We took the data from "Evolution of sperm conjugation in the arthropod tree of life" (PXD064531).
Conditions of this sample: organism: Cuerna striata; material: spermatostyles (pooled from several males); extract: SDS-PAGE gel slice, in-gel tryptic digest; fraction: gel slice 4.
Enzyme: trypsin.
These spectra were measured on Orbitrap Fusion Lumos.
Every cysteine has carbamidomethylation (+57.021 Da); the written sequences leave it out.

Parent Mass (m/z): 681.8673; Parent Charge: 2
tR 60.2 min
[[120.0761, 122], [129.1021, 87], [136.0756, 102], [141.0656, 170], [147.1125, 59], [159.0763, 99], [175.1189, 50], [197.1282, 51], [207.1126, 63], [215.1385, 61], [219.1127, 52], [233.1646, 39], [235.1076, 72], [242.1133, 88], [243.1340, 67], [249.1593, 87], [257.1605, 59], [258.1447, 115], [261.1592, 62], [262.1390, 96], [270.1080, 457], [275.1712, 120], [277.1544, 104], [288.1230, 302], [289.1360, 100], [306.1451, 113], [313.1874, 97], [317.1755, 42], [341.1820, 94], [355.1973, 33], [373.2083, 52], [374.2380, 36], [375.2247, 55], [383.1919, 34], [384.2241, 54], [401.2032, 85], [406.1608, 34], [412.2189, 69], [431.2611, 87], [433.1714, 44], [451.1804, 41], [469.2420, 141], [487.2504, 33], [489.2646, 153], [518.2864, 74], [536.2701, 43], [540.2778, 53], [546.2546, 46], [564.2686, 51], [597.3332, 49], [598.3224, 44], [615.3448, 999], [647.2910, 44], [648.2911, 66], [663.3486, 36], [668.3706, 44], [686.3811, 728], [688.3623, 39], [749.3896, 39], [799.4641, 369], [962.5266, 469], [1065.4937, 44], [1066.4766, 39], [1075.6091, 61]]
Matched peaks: 147.1125 = y1 +K | 275.1712 = y2 +Q | 374.2380 = y3 +V | 431.2611 = y4 +G | 518.2864 = y5 +S | 615.3448 = y6 +P | 686.3811 = y7 +A | 799.4641 = y8 +I | 962.5266 = y9 +Y | 1075.6091 = y10 +I | 159.0763 = b2 +GT | 288.1230 = b3 +E | 401.2032 = b4 +I | 564.2686 = b5 +Y | 129.1021 = y1-H2O | 257.1605 = y2-H2O | 258.1447 = y2-NH3 | 597.3332 = y6-H2O | 598.3224 = y6-NH3 | 668.3706 = y7-H2O | 141.0656 = b2-H2O | 270.1080 = b3-H2O | 383.1919 = b4-H2O | 546.2546 = b5-H2O | 373.2083 = a4 | 536.2701 = a5 | 215.1385 = int. EI-CO | 242.1133 = int. PSG | 243.1340 = int. EI | 249.1593 = int. IY-CO | 277.1544 = int. IY | 341.1820 = int. PSGV | 469.2420 = int. PSGVQ | 136.0756 = Imm-Y
Top hit: GTEIYIAPSGVQK
Assignment confidence: 99%
Mods: none | Theoretical neutral mass: 1361.7191 Da | Precursor mass error: +0.7 ppm | Bonds covered: 11 of 12 | Order not fixed by the main ion series: G1-T2